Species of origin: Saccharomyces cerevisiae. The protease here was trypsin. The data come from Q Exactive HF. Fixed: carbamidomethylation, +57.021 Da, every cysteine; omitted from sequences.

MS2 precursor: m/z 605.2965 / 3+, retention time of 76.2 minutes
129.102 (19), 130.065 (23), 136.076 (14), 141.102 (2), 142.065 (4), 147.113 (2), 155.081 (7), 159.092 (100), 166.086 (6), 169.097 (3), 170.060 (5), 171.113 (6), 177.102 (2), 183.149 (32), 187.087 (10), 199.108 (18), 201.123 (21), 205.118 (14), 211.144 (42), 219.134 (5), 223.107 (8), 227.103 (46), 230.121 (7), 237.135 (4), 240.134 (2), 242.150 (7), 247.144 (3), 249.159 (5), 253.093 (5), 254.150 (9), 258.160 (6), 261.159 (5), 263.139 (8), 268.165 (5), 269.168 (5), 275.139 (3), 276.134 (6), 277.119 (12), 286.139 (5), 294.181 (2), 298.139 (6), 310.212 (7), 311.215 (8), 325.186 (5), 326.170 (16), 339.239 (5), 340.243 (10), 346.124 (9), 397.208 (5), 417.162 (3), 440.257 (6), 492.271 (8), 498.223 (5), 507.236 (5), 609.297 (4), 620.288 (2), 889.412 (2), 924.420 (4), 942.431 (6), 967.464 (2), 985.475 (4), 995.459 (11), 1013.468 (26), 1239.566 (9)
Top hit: EKDHVEGFAPEVAWVT
Probability: 85%
PTMs: none
Formula: C83H120N20O26
Calculated monoisotopic mass: 1812.8683 Da
Intensity explained: 38%
Bond coverage: 6 of 15
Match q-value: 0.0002
From protein: Putative proline--tRNA ligase YHR020W (YHR020W, P38708)
Location: 261-276
Termini: one end was not made by the enzyme
Residues whose order the peaks leave open: E1-D3, H4-V5, E6-F8, P10-E11, V12-W14, V15-T16
Peak labels:
219.134,y2
187.087,b3^2
609.297,b5
942.431,b8
1013.468,b9
507.236,b9^2
1239.566,b11
620.288,b11^2
201.123,y2-H2O
240.134,b2-H2O
924.420,b8-H2O
995.459,b9-H2O
985.475,a9
276.134,int GFA
286.139,int VEG
298.139,int APE
326.170,int PEV
397.208,int APEV
159.092,immonium W